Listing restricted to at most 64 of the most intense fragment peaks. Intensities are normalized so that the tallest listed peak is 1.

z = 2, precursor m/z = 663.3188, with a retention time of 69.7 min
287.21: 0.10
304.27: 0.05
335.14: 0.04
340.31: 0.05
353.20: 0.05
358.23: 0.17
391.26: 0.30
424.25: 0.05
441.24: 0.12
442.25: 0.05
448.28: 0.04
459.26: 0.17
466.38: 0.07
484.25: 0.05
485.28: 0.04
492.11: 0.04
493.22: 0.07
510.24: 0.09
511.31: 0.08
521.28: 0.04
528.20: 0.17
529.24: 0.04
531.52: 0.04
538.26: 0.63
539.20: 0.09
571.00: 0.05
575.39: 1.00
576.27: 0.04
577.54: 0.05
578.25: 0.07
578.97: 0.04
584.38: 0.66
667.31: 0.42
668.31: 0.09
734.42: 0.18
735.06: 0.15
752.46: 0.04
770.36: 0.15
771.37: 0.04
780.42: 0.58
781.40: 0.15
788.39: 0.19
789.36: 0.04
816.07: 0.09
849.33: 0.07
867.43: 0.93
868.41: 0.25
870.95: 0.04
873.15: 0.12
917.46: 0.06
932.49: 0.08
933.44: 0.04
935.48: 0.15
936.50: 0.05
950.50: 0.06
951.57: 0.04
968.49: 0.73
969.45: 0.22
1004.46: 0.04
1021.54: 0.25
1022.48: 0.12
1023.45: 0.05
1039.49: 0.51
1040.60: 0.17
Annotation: 304.27: y_2+, 391.26: y_3+, 538.26: y_4+, 667.31: y_5+, 780.42: y_6+, 867.43: y_7+, 968.49: y_8+, 1039.49: y_9+, 584.38: y_10++, 287.21: b_3+, 358.23: b_4+, 459.26: b_5+, 788.39: b_8+, 935.48: b_9+, 521.28: y_4-NH3+, 849.33: y_7-H2O+, 950.50: y_8-H2O+, 1021.54: y_9-H2O+, 340.31: b_4-H2O+, 441.24: b_5-H2O+, 528.20: b_6-H2O+, 770.36: b_8-H2O+, 917.46: b_9-H2O+, 1004.46: b_10-H2O+, 539.20: y_4+ M+1, 668.31: y_5+ M+1, 781.40: y_6+ M+1, 789.36: b_8+ M+1, 868.41: y_7+ M+1, 936.50: b_9+ M+1, 951.57: y_8-H2O+ M+1, 969.45: y_8+ M+1, 1040.60: y_9+ M+1
Interpretation: SAQATSLEFSER
Estimated confidence: very high, 99%
Lower-ranked matches: none found
Elemental formula: C55H88N16O22
Mass error: -2.2 ppm
Explained intensity: 72%
Bond coverage: 9 of 11
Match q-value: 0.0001
Protein match: Putative esterase/lipase (Bd0737, Q6MPV3)
Residues: 2-13
Organism: Bdellovibrio bacteriovorus
Order not shown by the fragments: S1-A2, E11-R12

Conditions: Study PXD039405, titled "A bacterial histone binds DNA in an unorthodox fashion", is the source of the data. The sample: organism: Bdellovibrio bacteriovorus; material: cells; extract: sucrose gradient top fraction (soluble cytosolic proteins); method: LTQ Orbitrap Velos, CID, 120 min stepped gradient. Cleavage enzyme: trypsin. How were the ions fragmented? By CID. Fragments were measured at unit resolution, so match them within 0.5 m/z.